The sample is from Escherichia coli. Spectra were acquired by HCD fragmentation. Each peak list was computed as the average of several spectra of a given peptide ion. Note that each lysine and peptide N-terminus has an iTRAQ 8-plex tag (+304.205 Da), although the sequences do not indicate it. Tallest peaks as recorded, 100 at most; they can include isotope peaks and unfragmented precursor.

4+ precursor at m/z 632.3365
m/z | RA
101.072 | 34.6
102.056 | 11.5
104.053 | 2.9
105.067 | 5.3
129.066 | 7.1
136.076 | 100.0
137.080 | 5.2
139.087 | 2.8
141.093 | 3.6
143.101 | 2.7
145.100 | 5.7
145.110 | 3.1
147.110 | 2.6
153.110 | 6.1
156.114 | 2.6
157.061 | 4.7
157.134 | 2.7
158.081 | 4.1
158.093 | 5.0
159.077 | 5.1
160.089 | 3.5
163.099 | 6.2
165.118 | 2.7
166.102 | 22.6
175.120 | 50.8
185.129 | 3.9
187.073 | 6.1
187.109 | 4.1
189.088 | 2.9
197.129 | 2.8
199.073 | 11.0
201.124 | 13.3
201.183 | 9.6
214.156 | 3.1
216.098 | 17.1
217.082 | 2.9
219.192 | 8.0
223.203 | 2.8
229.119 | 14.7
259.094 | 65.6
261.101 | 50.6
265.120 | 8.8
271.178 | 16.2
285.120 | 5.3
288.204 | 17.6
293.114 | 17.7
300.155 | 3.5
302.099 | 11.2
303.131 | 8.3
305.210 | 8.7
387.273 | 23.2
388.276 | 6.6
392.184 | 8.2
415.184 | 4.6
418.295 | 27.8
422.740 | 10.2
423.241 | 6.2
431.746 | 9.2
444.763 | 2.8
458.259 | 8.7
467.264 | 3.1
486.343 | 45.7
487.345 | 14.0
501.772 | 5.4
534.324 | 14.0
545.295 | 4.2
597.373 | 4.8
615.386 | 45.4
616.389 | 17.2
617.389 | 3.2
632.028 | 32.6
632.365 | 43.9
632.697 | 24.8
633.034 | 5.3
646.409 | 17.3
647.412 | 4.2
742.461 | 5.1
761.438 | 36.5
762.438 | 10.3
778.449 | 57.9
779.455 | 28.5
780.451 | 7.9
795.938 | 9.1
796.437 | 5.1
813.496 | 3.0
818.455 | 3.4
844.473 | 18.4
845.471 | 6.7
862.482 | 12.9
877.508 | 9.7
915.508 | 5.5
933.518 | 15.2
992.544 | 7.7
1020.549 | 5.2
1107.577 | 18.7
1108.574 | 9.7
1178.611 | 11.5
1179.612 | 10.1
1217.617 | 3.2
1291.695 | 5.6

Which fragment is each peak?
175.120 y1 +R, 288.204 y2 +L, 387.273 y3 +V, 486.343 y4 +V, 615.386 y5 +E, 778.449 y6 +Y, 877.508 y7 +V, 992.544 y8 +D, 1178.611 y10 +AD, 1291.695 y11 +L, 418.295 b1 +L, 646.409 b3 +DL, 761.438 b4 +D, 862.482 b5 +T, 933.518 b6 +A, 1020.549 b7 +S, 1107.577 b8 +S, 158.093 y1-NH3, 271.178 y2-NH3, 597.373 y5-H2O, 844.473 b5-H2O, 915.508 b6-H2O, 157.134 int. LA-CO, 159.077 int. AS, 185.129 int. LA, 187.073 int. AD, 189.088 int. DT-CO, 199.073 int. DT-H2O, 201.124 int. DL-CO, 216.098 int. SQ, 217.082 int. DT, 229.119 int. DL, 265.120 int. YE-CO, 285.120 int. SSQ-H2O, 293.114 int. YE, 300.155 int. LAD, 302.099 int. ADD, 303.131 int. SSQ, 392.184 int. VYE, 415.184 int. LADD, 101.072 imm Q, 102.056 imm E, 136.076 imm Y, 305.210 intact tag, 137.080 imm Y iso1, 388.276 y3 iso1, 487.345 y4 iso1, 616.389 y5 iso1, 617.389 y5 iso2, 647.412 b3 iso1, 762.438 b4 iso1, 779.455 y6 iso1, 780.451 y6 iso2, 845.471 b5-H2O iso1, 1108.574 b8 iso1, 1179.612 y10 iso1

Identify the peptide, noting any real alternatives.
LDLDTASSQLADDVYEVVLR
Est. probability: 99%